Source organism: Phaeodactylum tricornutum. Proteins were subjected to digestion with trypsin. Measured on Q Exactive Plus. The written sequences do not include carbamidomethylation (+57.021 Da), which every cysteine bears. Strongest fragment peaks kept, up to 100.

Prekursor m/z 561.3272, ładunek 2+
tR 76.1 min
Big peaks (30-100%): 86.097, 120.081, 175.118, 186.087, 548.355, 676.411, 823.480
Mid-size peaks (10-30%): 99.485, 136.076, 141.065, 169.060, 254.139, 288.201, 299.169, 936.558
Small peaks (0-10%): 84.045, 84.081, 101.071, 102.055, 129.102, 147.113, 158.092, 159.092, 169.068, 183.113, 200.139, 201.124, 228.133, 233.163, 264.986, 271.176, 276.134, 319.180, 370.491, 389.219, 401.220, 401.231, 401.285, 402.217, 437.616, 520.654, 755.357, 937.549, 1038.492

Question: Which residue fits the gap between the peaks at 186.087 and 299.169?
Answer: The distance between the peaks is 113.082, which fits the residue mass of leucine or isoleucine (L/I), 113.084.

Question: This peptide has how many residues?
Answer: Peptide length = 9 residues.

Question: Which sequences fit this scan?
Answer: ANLFQFLLR (0.99)

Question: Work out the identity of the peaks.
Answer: 84.045 = imm(Q-NH3), 86.097 = imm(L/I), 101.071 = imm(Q), 120.081 = imm(F), 158.092 = a2, 169.060 = b2-NH3, 175.118 = y1, 186.087 = b2, 200.139 = int NL-CO, 228.133 = int NL, 271.176 = a3, 276.134 = int FQ, 288.201 = y2, 299.169 = b3, 389.219 = int LFQ, 401.285 = y3, 548.355 = y4, 676.411 = y5, 823.480 = y6, 936.558 = y7

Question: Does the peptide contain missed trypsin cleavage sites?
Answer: No site was missed.

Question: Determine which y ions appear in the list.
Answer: y1, y2, y3, y4, y5, y6 and y7.

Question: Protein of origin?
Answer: Uncharacterized protein (PTTT1_LOCUS29072, A0A8J9SYK7), residues 84 to 92.